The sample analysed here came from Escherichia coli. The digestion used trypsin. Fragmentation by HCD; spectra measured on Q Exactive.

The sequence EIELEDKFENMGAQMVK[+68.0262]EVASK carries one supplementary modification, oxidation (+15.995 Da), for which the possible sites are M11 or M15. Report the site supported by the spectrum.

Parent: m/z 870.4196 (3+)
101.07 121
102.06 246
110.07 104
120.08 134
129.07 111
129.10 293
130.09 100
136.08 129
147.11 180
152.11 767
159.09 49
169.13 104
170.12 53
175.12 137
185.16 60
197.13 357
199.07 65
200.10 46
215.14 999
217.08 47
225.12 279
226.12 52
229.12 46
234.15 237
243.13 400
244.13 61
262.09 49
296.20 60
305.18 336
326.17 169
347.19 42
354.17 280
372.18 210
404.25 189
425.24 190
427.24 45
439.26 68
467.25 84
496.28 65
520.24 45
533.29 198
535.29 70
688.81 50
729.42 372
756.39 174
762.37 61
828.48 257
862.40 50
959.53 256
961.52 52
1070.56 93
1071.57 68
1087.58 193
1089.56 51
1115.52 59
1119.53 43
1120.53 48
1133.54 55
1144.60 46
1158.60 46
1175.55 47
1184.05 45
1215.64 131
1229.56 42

Modification at M11 explains y8 at 959.53, y9 at 1087.58 and y11 at 1215.64; modification at M15 does not. Modification site M11, peptide EIELEDKFENM[+15.9949]GAQMVK[+68.0262]EVASK.

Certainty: 0.99
Assigned peaks: 101.07 immonium Q | 102.06 a1 | 120.08 immonium F | 129.07 int(GA) | 129.10 y1-H2O | 130.09 y1-NH3 | 147.11 y1 | 200.10 int(AQ) | 215.14 a2 | 225.12 b2-H2O | 229.12 int(EV) | 234.15 y2 | 243.13 b2 | 262.09 int(NM[+15.9949]) | 296.20 int(VK[+68.0262]) | 305.18 y3 | 326.17 int(K[+68.0262]E) | 354.17 b3-H2O | 372.18 b3 | 404.25 y4 | 425.24 int(VK[+68.0262]E) | 427.24 int(MVK[+68.0262]) | 467.25 b4-H2O | 496.28 int(K[+68.0262]EVA) | 520.24 int(EDKF) | 533.29 y5 | 535.29 y9-H2O(2+) | 688.81 b11-H2O(2+) | 729.42 y6 | 828.48 y7 | 959.53 y8 | 1070.56 y9-NH3 | 1087.58 y9 | 1115.52 b9-H2O | 1119.53 y19(2+) | 1133.54 b9 | 1175.55 y20-NH3(2+) | 1184.05 y20(2+) | 1215.64 y11 | 1229.56 b10-H2O